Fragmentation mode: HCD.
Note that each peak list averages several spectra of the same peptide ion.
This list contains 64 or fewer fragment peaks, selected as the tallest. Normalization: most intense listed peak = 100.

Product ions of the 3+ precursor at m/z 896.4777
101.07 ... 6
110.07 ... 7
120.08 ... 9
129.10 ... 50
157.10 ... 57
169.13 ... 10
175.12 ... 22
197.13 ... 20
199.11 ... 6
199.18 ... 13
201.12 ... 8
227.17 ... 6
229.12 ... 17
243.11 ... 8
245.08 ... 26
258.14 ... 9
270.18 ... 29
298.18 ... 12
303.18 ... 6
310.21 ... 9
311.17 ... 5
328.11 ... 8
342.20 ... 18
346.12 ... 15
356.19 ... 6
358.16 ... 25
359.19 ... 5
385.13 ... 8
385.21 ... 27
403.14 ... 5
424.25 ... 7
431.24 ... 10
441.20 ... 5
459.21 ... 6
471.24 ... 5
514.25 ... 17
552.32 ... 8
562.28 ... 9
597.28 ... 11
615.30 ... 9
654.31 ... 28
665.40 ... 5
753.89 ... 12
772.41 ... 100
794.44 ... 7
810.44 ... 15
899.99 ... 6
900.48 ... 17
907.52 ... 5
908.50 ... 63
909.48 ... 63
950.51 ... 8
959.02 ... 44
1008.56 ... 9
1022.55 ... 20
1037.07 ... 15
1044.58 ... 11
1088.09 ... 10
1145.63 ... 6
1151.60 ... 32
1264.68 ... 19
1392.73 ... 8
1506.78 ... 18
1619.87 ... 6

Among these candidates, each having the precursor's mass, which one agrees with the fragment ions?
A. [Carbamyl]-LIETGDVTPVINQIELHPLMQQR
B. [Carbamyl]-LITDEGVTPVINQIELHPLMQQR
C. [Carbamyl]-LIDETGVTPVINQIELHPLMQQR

Option C: [Carbamyl]-LIDETGVTPVINQIELHPLMQQR. Matched b and y ions stand at 19 for A, 21 for B and 23 for C.

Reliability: 99%
Peak annotations: 175.12 is y1; 303.18 is y2; 431.24 is y3; 562.28 is y4; 772.41 is y6; 909.48 is y7; 1022.55 is y8; 1151.60 is y9; 1264.68 is y10; 1392.73 is y11; 1506.78 is y12; 753.89 is y12++; 1619.87 is y13; 810.44 is y13++; 908.50 is y15++; 959.02 is y16++; 1008.56 is y17++; 1037.07 is y18++; 157.10 is b1; 270.18 is b2; 385.21 is b3; 514.25 is b4; 615.30 is b5; 899.99 is y15-NH3++; 950.51 is y16-NH3++; 597.28 is b5-H2O; 654.31 is b6-H2O; 129.10 is a1; 169.13 is internal PV-CO; 197.13 is internal PV; 199.11 is internal TP; 201.12 is internal VT; 229.12 is internal ID; 243.11 is internal NQ; 245.08 is internal DE; 258.14 is internal TGV; 298.18 is internal VTP; 310.21 is internal PVI; 328.11 is internal DET-H2O; 346.12 is internal DET; 356.19 is internal INQ; 358.16 is internal IDE; 359.19 is internal TGVT; 403.14 is internal DETG; 424.25 is internal PVIN; 459.21 is internal IDET; 552.32 is internal PVINQ; 665.40 is internal PVINQI; 101.07 is immonium Q; 110.07 is immonium H